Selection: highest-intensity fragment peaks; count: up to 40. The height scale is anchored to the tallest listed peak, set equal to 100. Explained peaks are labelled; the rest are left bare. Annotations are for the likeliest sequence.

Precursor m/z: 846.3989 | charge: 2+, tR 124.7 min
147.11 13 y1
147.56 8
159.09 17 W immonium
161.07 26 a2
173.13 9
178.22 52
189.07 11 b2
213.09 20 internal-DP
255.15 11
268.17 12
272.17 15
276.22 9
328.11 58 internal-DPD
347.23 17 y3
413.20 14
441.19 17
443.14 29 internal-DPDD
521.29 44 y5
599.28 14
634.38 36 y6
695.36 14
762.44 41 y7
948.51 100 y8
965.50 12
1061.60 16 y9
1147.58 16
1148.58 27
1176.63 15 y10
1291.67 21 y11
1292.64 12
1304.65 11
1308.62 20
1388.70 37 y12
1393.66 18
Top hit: GMDPDDIWQLSSSLK
Confidence: 0.99
Mods: none
Elemental formula: C73H114N18O26S
Mass error: -2.4 ppm
Intensity explained: 63%
Cleavages seen: 11 of 14
Protein: Signal peptidase complex subunit 2 (SPCS2, Q15005)
Position in protein: 150-164
Measured neutral mass: 1690.783 Da
Cleavage: one end was not made by the enzyme

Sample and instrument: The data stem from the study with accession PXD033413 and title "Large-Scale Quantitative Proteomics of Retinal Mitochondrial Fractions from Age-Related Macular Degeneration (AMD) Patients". Sample species: Homo sapiens. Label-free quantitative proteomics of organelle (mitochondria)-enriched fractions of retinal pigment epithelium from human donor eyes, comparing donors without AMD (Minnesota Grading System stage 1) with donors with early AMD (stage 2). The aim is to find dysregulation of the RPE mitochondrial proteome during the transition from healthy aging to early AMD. The sample: material: retinal pigment epithelium, organelle-enriched fraction; clinical group: early AMD (Minnesota Grading System stage 2). Cleavage enzyme: trypsin. Instrument of acquisition: Orbitrap Fusion Lumos.